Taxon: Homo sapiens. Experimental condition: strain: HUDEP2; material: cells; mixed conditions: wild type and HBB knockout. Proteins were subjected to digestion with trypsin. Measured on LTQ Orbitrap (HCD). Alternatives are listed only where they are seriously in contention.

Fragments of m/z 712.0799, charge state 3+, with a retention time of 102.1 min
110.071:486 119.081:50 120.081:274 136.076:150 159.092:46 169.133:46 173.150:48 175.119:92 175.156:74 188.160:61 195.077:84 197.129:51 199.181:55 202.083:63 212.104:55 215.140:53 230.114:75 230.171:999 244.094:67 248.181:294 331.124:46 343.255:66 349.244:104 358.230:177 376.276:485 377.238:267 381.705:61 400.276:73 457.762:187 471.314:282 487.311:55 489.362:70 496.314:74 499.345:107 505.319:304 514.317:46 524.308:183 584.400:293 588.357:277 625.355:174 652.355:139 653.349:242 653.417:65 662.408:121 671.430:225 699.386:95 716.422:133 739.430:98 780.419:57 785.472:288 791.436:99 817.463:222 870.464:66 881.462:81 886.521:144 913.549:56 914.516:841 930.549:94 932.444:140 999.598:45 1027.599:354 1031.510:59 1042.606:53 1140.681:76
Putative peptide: (+229.16)-QLLSNELLLTQM(+15.99)EK(+229.16), near certain, 99%
Modifications: a TMT 6/10/11-plex tag on the N-terminus, oxidation on M12 and a TMT 6/10/11-plex tag on K14 | Formula: C88[13C]8H166N20[15N]2O29S | Calculated mass: 2133.2121 Da | Explained intensity: 54% | Bonds covered: 13 of 13 | Neutral mass: 2133.218 Da
Peak assignments: cleaved tag at 230.171; SNE internal at 331.124; b1 at 358.230; y1 at 376.276; y4-H2O^2+ at 381.705; b2 at 471.314; y2-H2O at 487.311; y2 at 505.319; b3 at 584.400; y3-CH4SO at 588.357; y3 at 652.355; b4-H2O at 653.417; b4 at 671.430; y4 at 780.419; b5 at 785.472; y5-CH4SO at 817.463; y5 at 881.462; a6 at 886.521; b6 at 914.516; y6-CH4SO at 930.549; b7 at 1027.599; b8 at 1140.681